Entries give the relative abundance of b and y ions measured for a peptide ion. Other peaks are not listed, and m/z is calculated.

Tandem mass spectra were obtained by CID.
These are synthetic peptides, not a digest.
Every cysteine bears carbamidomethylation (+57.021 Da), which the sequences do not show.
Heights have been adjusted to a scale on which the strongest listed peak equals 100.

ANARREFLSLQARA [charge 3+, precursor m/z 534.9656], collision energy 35
    285.17 15.4 b5++
    317.19 15.4 y3+
    349.69 46.2 b6++
    423.22 7.7 b7++
    445.25 53.8 y4+
    479.76 15.4 b8++
    517.79 69.2 y9++
    523.28 84.6 b9++
    558.34 30.8 y5+
    579.82 23.1 b10++
    595.84 15.4 y10++
    643.85 92.3 b11++
    645.37 100.0 y6+
    679.37 46.2 b12++
    757.42 7.7 b13++
    758.45 30.8 y7+
    905.52 23.1 y8+

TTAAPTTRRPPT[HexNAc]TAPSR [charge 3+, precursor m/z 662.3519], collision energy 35
    203.10 3.2 b2+
    274.14 9.7 b3+
    345.18 4.8 b4+
    359.20 3.2 y3+
    430.24 6.5 y4+
    442.23 1.6 b5+
    478.77 40.3 b9++
    515.26 11.3 y8++
    527.29 3.2 b10++
    531.29 4.8 y5+
    543.28 1.6 b6+
    575.82 1.6 b11++
    593.31 17.7 y9++
    644.33 12.9 b7+
    671.37 3.2 y10++
    772.41 4.8 y12++
    778.41 6.5 b13++
    800.43 16.1 b8+
    813.93 29.0 b14++
    820.94 21.0 y13++
    835.42 3.2 y6+
    856.46 4.8 y14++
    862.45 30.6 b15++
    891.98 80.6 y15++
    905.97 100.0 b16++
    932.47 1.6 y7+
    956.53 9.7 b9+
    1029.52 50.0 y8+

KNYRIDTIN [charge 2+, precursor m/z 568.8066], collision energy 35
    246.14 1.4 y2+
    347.19 4.2 y3+
    395.71 8.3 b6++
    446.24 8.3 b7++
    447.74 1.4 y7++
    462.22 1.4 y4+
    502.78 100.0 b8++
    504.76 6.9 y8++
    562.31 5.6 b4+
    675.39 5.6 b5+
    731.40 2.8 y6+
    790.42 26.4 b6+
    891.47 5.6 b7+
    894.47 8.3 y7+
    1004.55 16.7 b8+
    1008.51 31.9 y8+

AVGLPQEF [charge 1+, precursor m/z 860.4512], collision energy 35
    520.24 100.0 y4+
    566.33 4.0 b6+
    633.32 3.0 y5+
    690.35 6.0 y6+
    695.37 19.0 b7+

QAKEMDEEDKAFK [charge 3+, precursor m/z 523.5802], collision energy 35
    183.11 3.0 y3++
    200.10 3.0 b2+
    247.16 15.0 y4++
    294.18 8.0 y2+
    304.67 9.0 y5++
    328.20 2.0 b3+
    352.16 2.0 b6++
    365.22 14.0 y3+
    369.20 8.0 y6++
    416.68 4.0 b7++
    433.72 40.0 y7++
    457.24 14.0 b4+
    481.20 4.0 b8++
    491.23 16.0 y8++
    493.31 12.0 y4+
    538.71 2.0 b9++
    556.75 24.0 y9++
    588.28 8.0 b5+
    602.76 5.0 b10++
    608.34 20.0 y5+
    621.27 10.0 y10++
    638.28 7.0 b11++
    685.32 6.0 y11++
    703.31 62.0 b6+
    720.84 100.0 y12++
    737.38 15.0 y6+
    832.35 12.0 b7+
    866.43 8.0 y7+
    961.39 5.0 b8+
    981.45 6.0 y8+
    1076.42 5.0 b9+
    1112.49 2.0 y9+
    1241.54 1.0 y10+

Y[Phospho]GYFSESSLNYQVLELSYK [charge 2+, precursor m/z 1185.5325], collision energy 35
    397.21 15.0 y3+
    464.12 8.0 b3+
    510.29 10.0 y4+
    571.81 2.0 y9++
    611.19 1.0 b4+
    639.33 23.0 y5+
    685.37 1.0 y11++
    698.22 2.0 b5+
    728.89 2.0 y12++
    752.42 30.0 y6+
    772.40 4.0 y13++
    827.26 10.0 b6+
    836.93 2.0 y14++
    851.49 27.0 y7+
    880.44 2.0 y15++
    914.30 2.0 b7+
    953.98 14.0 y16++
    979.55 23.0 y8+
    1001.33 5.0 b8+
    1035.51 13.0 y17++
    1064.02 4.0 y18++
    1114.41 14.0 b9+
    1142.61 33.0 y9+
    1228.46 6.0 b10+
    1256.65 100.0 y10+
    1369.74 54.0 y11+
    1391.52 11.0 b11+
    1456.77 19.0 y12+
    1519.58 10.0 b12+
    1543.80 35.0 y13+
    1618.65 17.0 b13+
    1672.84 13.0 y14+
    1731.73 5.0 b14+
    1759.87 21.0 y15+
    1860.77 11.0 b15+
    1906.94 1.0 y16+
    1973.86 7.0 b16+

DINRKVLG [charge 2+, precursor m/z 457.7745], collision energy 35
    189.12 27.9 y2+
    229.12 8.9 b2+
    288.19 3.8 y3+
    314.18 1.3 b5++
    343.72 20.3 y6++
    363.72 65.8 b6++
    400.26 100.0 y7++
    416.29 3.8 y4+
    420.26 81.0 b7++
    499.26 7.6 b4+
    572.39 3.8 y5+
    627.36 40.5 b5+
    686.43 21.5 y6+
    726.43 60.7 b6+

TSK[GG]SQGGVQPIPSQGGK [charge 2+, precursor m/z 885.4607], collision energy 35
    261.16 1.0 y3+
    389.21 2.0 y4+
    431.22 4.0 b3+
    476.25 3.0 y5+
    518.26 2.0 b4+
    573.30 100.0 y6+
    646.32 5.0 b5+
    686.38 2.0 y7+
    703.34 3.0 b6+
    760.36 2.0 b7+
    783.44 53.0 y8+
    791.42 11.0 y15++
    812.41 1.0 b16++
    834.94 3.0 y16++
    859.43 19.0 b8+
    911.49 5.0 y9+
    987.49 27.0 b9+
    1010.56 4.0 y10+
    1067.58 7.0 y11+
    1084.54 2.0 b10+
    1124.61 16.0 y12+
    1197.62 71.0 b11+
    1252.66 4.0 y13+
    1339.70 12.0 y14+
    1381.71 2.0 b13+
    1509.77 4.0 b14+

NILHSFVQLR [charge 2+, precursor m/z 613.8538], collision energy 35
    228.13 12.0 b2+
    288.20 3.0 y2+
    341.22 14.0 b3+
    416.26 8.0 y3+
    443.75 47.0 y7++
    478.28 20.0 b4+
    500.29 70.0 y8++
    515.33 13.0 y4+
    556.83 7.0 y9++
    565.31 10.0 b5+
    662.40 27.0 y5+
    712.38 5.0 b6+
    749.43 100.0 y6+
    811.45 6.0 b7+
    886.49 95.0 y7+
    939.50 4.0 b8+
    999.57 34.0 y8+
    1052.59 4.0 b9+

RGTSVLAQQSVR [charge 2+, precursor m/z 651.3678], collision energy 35
    274.19 10.3 y2+
    307.68 6.9 b6++
    343.20 17.2 b7++
    344.69 13.8 y6++
    361.22 10.3 y3+
    402.21 10.3 b4+
    407.23 6.9 b8++
    450.77 6.9 y8++
    471.26 13.8 b9++
    489.28 17.2 y4+
    501.28 34.5 b5+
    514.78 20.7 b10++
    573.32 6.9 y11++
    614.36 89.6 b6+
    617.34 17.2 y5+
    685.40 72.4 b7+
    688.37 41.4 y6+
    801.46 48.3 y7+
    813.46 75.9 b8+
    900.53 34.5 y8+
    941.52 48.3 b9+
    987.56 24.1 y9+
    1028.55 41.4 b10+
    1088.61 24.1 y10+
    1127.62 93.1 b11+
    1145.63 100.0 y11+

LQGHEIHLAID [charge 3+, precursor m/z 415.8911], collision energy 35
    134.04 9.0 y1+
    242.15 2.0 b2+
    247.13 5.0 y2+
    436.23 1.0 b4+
    464.75 4.0 b8++
    500.27 100.0 b9++
    502.76 6.0 y9++
    556.81 69.0 b10++
    566.79 2.0 y10++

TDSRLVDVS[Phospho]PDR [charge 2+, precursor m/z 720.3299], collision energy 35
    387.20 36.0 y3+
    460.22 4.0 b4+
    554.20 24.0 y4+
    568.78 1.0 y9++
    573.30 7.0 b5+
    575.76 2.0 b10++
    612.29 100.0 y10++
    633.27 1.0 b11++
    653.27 35.0 y5+
    768.29 7.0 y6+
    787.39 78.0 b7+
    867.36 4.0 y7+
    886.46 29.0 b8+
    980.44 4.0 y8+
    1053.46 1.0 b9+
    1265.54 6.0 b11+